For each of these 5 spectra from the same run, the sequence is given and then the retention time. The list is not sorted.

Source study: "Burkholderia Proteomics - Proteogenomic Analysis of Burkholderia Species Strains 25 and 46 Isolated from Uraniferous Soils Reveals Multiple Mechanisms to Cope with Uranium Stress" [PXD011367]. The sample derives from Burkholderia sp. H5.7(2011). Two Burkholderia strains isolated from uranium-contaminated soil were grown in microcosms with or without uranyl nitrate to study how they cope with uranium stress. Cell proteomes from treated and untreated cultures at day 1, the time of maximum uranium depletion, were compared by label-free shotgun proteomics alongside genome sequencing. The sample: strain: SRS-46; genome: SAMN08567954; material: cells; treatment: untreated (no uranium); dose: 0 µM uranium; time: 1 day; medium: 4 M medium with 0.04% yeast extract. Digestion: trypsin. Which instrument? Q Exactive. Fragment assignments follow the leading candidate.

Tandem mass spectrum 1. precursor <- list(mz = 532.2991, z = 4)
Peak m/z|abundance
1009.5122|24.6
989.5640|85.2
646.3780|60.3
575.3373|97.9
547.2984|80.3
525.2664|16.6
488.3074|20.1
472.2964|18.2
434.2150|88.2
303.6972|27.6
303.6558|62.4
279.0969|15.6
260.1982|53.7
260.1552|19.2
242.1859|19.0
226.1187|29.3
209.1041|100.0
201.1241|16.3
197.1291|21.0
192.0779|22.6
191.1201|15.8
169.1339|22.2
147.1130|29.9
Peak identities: 147.1130 is y1 | 169.1339 is PV-CO internal | 197.1291 is PV internal | 201.1241 is SL internal | 209.1041 is b2 | 226.1187 is PQ internal | 242.1859 is y2-H2O | 260.1982 is y2 | 279.0969 is DY internal | 434.2150 is b4 | 488.3074 is y4 | 525.2664 is PQIAD internal | 547.2984 is b5 | 575.3373 is y5 | 646.3780 is y6 | 989.5640 is y9 | 1009.5122 is b9
Rank 1: AHPQIADYLKPVFASLDLK
Confidence: firm
Elution time: 54.8 minutes

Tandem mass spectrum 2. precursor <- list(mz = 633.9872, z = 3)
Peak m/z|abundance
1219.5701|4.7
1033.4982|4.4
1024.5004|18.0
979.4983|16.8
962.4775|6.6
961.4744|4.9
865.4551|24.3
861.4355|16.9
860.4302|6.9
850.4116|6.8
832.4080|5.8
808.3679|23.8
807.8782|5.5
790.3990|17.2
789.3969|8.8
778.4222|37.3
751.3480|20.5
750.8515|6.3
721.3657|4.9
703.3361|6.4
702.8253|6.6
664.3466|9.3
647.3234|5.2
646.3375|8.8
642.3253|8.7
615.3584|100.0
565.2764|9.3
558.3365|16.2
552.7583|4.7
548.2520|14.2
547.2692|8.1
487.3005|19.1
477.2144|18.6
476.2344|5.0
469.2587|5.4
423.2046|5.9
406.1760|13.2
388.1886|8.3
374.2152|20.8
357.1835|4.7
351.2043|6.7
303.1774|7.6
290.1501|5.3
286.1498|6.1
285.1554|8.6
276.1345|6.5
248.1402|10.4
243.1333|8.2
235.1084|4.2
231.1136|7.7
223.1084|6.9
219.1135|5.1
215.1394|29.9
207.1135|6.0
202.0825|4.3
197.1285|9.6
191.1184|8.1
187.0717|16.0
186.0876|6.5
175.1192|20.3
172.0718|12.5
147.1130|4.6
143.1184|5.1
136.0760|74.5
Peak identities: 136.0760 is imm(Y) | 175.1192 is y1 | 186.0876 is AN internal | 187.0717 is GE internal | 191.1184 is FA-CO internal | 202.0825 is NS internal | 219.1135 is FA internal | 248.1402 is a2 | 276.1345 is b2 | 286.1498 is y2-NH3 | 290.1501 is FAA internal | 303.1774 is y2 | 374.2152 is y3 | 406.1760 is b3-NH3 | 423.2046 is b3 | 476.2344 is b4-H2O | 477.2144 is b4-NH3 | 487.3005 is y4 | 547.2692 is b5-H2O | 548.2520 is b5-NH3 | 558.3365 is y5 | 565.2764 is b5 | 615.3584 is y6 | 646.3375 is b6-H2O | 647.3234 is b6-NH3 | 664.3466 is b6 | 721.3657 is b7 | 778.4222 is y7 | 832.4080 is b8-H2O | 850.4116 is b8 | 865.4551 is y8 | 962.4775 is y9-NH3 | 979.4983 is y9 | 1219.5701 is y12-NH3
Rank 1: QFFAAVGEANSYGALAQR
Confidence: firm
Elution time: 43.1 minutes

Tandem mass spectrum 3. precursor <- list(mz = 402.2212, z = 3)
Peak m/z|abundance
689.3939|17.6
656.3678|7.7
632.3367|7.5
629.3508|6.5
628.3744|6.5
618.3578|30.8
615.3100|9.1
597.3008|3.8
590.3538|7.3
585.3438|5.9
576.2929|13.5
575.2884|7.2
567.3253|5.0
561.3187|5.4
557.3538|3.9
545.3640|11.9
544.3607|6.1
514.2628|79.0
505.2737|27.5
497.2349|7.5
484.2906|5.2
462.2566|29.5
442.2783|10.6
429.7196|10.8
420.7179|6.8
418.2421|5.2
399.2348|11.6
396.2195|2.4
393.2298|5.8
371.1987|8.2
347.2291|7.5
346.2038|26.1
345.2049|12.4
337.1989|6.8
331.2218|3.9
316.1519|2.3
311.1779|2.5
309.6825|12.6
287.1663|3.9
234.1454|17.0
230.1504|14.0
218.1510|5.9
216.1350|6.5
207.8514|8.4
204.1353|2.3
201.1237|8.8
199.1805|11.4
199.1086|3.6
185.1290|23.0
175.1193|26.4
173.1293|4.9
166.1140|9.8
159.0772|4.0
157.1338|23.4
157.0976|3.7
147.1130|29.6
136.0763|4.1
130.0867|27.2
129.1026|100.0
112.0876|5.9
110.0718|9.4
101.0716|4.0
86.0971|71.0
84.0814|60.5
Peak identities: 84.0814 is imm(K-NH3) | 86.0971 is imm(L/I) | 112.0876 is imm(R-NH3) | 129.1026 is y1-H2O | 130.0867 is y1-NH3 | 147.1130 is y1 | 216.1350 is y2-H2O | 234.1454 is y2 | 287.1663 is y5-NH3++ | 316.1519 is DLS internal | 337.1989 is y6-H2O++ | 346.2038 is y6++ | 347.2291 is y3 | 396.2195 is p-H2O+++ | 399.2348 is b3 | 420.7179 is b7-H2O++ | 429.7196 is b7++ | 462.2566 is y4 | 497.2349 is b4-NH3 | 514.2628 is b4 | 590.3538 is y5 | 597.3008 is b5-H2O | 615.3100 is b5
Rank 1: RIEDTKDLSK
Confidence: firm
Elution time: 18.4 minutes

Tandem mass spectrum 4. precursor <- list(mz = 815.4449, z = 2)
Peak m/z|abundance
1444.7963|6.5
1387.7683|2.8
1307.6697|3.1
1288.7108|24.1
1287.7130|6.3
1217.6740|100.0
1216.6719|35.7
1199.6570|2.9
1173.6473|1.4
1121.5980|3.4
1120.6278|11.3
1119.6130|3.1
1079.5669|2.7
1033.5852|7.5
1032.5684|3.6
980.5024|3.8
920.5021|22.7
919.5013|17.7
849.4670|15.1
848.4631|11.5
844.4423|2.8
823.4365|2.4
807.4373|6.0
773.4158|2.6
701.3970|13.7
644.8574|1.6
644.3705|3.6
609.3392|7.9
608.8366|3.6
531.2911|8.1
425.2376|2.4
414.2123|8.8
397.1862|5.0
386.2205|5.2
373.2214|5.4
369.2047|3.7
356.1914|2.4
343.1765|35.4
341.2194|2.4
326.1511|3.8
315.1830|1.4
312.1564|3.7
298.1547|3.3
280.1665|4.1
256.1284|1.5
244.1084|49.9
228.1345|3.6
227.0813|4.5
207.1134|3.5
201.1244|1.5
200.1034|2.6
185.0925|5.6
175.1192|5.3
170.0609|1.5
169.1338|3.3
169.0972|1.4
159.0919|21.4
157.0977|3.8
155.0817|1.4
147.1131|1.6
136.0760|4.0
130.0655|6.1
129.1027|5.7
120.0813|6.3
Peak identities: 120.0813 is imm(F) | 129.1027 is GV-CO internal | 157.0977 is GV internal | 159.0919 is imm(W) | 169.0972 is AP internal | 175.1192 is y1 | 185.0925 is PS internal | 201.1244 is SI internal | 228.1345 is GVA internal | 244.1084 is b2 | 256.1284 is APS internal | 315.1830 is a3 | 343.1765 is b3 | 356.1914 is y3-NH3 | 373.2214 is y3 | 386.2205 is a4 | 414.2123 is b4 | 531.2911 is y5 | 608.8366 is y12++ | 644.3705 is y6 | 701.3970 is y7 | 848.4631 is y8 | 919.5013 is y9 | 1032.5684 is y10 | 1119.6130 is y11 | 1199.6570 is y12-NH3 | 1216.6719 is y12 | 1287.7130 is y13
Rank 1: WGVAPSIAFGLGTPTR
Confidence: firm
Elution time: 49.1 minutes

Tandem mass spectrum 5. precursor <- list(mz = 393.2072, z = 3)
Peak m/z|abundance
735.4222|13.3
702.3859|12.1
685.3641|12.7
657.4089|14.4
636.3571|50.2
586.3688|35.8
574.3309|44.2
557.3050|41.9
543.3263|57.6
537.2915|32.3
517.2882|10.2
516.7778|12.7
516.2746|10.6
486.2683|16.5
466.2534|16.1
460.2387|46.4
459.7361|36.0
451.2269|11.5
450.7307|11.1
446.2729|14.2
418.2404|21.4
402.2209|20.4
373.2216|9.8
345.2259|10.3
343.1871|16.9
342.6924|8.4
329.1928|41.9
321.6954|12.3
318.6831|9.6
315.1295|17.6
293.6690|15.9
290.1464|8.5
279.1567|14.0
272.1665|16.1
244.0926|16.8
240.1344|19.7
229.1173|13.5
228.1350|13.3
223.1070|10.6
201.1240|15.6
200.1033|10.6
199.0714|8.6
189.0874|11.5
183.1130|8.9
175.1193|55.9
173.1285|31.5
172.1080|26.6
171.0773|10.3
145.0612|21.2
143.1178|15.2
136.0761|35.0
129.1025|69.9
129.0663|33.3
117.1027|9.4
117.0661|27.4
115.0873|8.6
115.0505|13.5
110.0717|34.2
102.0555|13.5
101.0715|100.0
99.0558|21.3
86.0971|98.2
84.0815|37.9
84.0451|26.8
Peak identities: 84.0451 is imm(E-H2O) | 101.0715 is a2 | 102.0555 is imm(E) | 110.0717 is imm(H) | 129.0663 is b2 | 175.1193 is y1 | 244.0926 is GGE internal | 315.1295 is AGGE internal | 318.6831 is y6++ | 329.1928 is y3 | 466.2534 is y4 | 516.2746 is y11-H2O++ | 516.7778 is y11-H2O++ M+1 | 537.2915 is y5 | 636.3571 is y6 | 735.4222 is y7
Rank 1: GAGGEAVVAHPGR
Confidence: firm
Elution time: 19.9 minutes